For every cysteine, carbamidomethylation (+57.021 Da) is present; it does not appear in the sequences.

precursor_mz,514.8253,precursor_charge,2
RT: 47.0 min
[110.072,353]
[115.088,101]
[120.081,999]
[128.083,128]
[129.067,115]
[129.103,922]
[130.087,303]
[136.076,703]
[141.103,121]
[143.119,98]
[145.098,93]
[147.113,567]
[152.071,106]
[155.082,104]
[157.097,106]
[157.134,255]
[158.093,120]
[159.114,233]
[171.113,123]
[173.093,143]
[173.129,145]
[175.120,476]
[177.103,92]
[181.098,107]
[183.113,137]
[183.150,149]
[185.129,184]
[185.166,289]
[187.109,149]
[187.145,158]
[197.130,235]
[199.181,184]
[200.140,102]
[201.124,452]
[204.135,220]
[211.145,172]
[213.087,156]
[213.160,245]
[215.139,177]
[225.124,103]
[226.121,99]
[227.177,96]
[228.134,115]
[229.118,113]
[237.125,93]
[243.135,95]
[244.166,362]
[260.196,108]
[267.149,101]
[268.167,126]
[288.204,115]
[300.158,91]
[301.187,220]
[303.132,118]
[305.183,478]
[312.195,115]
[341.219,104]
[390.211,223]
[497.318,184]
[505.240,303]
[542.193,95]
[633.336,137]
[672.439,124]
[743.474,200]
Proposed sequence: ATIAIVAELK (confidence 0.90)
Modified residues: none; Chemical formula: C47H85N11O14; Theoretical neutral mass: 1027.6277 Da; Cleavages seen: 5 of 9; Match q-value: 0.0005; Residues the ladder does not order: A1-T2, I5-E8
Marked peaks:
- y1-H2O, 129.103
- y1-NH3, 130.087
- a2, 145.098
- y1, 147.113
- b2-H2O, 155.082
- b2, 173.093
- y2, 260.196
- b3-H2O, 268.167
- y6, 672.439
- y7, 743.474

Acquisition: Protease for the digest: trypsin. The instrument was Q Exactive HF-X, and the fragmentation method was HCD.